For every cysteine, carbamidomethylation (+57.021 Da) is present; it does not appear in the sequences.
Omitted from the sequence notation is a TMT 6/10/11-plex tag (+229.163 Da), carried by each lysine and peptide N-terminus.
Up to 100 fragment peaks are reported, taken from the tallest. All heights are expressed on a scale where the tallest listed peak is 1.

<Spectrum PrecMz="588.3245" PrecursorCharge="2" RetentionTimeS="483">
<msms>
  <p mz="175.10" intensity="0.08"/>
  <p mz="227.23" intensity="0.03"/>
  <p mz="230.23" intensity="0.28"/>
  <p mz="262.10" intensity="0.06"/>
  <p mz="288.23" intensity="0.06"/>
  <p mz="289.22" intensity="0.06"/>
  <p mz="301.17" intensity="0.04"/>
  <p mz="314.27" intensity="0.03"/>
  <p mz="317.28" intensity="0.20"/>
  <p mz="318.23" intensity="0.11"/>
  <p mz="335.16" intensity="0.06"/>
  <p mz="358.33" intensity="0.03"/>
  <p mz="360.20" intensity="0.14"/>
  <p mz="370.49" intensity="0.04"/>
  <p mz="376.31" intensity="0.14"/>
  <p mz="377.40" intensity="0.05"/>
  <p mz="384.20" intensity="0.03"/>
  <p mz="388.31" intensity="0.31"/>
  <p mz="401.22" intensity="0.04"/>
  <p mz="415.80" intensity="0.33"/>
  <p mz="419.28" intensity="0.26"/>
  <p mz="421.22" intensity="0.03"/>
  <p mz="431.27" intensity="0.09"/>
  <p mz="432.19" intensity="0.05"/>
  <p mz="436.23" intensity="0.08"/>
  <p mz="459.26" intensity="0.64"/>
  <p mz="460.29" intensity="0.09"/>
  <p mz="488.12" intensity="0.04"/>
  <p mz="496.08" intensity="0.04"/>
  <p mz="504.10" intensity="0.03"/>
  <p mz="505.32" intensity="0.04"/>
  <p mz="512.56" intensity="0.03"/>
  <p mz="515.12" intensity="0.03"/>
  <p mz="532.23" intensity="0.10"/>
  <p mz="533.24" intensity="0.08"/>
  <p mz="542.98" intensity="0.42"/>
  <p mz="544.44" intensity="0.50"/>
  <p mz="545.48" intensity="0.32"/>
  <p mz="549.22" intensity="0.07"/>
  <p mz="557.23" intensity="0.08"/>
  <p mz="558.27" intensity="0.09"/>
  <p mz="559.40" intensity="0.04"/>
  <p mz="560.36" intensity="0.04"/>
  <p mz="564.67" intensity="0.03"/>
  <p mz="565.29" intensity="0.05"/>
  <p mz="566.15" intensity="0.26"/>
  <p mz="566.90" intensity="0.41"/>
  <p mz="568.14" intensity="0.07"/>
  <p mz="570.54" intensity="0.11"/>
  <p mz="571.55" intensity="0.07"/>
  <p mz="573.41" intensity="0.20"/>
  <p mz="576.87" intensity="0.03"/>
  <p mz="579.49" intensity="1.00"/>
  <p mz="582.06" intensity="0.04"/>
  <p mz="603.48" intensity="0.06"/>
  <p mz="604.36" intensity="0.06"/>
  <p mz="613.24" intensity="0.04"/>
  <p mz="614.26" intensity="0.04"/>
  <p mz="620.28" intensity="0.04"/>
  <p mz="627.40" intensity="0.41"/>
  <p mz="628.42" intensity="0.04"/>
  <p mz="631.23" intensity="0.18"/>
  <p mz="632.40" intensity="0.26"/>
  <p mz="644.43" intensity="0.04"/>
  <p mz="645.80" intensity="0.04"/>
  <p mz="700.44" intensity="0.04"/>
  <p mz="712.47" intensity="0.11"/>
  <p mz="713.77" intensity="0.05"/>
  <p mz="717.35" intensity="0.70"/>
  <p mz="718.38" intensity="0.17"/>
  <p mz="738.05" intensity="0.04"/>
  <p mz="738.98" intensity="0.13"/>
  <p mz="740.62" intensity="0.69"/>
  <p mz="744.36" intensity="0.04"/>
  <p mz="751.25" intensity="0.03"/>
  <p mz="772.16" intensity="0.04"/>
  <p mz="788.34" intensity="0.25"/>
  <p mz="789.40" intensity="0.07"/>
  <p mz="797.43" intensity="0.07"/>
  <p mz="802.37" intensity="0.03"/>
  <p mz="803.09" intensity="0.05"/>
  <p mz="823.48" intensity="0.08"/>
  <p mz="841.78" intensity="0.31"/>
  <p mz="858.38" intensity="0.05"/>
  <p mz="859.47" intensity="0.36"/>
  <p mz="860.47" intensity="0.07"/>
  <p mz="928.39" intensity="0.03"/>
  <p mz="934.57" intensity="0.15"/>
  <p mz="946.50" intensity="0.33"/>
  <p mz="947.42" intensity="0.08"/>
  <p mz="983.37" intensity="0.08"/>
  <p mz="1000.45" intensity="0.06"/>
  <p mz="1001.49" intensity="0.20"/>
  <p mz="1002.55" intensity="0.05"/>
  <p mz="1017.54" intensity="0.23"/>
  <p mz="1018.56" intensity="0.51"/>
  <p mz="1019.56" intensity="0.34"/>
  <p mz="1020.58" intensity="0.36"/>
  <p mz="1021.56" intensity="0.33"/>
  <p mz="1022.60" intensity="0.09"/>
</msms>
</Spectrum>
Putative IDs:
  SAAPAITCR: high
Modifications: only the fixed ones; Monoisotopic mass: 1174.6331 Da; Error: +1.1 ppm; Intensity explained: 43%; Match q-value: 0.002; Protein match: Proteasome inhibitor PI31 subunit (PSMF1, Q92530); Specificity: one end was not made by the enzyme; Residues the ladder does not order: none
Peak annotations:
m/z 175.10: y1
m/z 289.22: a1
m/z 317.28: b1
m/z 335.16: y2
m/z 360.20: a2
m/z 388.31: b2
m/z 419.28: y3-NH3
m/z 431.27: a3
m/z 436.23: y3
m/z 459.26: b3
m/z 460.29: b3 13C
m/z 532.23: y4-NH3
m/z 549.22: y4
m/z 579.49: precursor-H2O^2
m/z 620.28: y5
m/z 627.40: b5
m/z 628.42: b5 13C
m/z 700.44: y6-NH3
m/z 712.47: a6
m/z 717.35: y6
m/z 718.38: y6 13C
m/z 740.62: b6
m/z 788.34: y7
m/z 789.40: y7 13C
m/z 823.48: b7-H2O
m/z 859.47: y8
m/z 860.47: y8 13C
m/z 1001.49: b8
m/z 1002.55: b8 13C

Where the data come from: Sample source (organism): Homo sapiens. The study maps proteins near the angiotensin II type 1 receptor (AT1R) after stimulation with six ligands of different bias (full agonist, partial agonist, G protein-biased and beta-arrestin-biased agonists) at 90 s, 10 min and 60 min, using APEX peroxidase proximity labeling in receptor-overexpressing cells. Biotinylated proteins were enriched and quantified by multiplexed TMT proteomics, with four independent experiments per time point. Experimental condition: material: cells (streptavidin-enriched proximity-labeled proteins); genotype: doxycycline-inducible AT1R-APEX overexpression; extract: biotin-streptavidin enrichment; method: TMT multiplexed labeling, Orbitrap. Enzyme: trypsin. Fragmented using CID. Fragment tolerance: 0.5 m/z.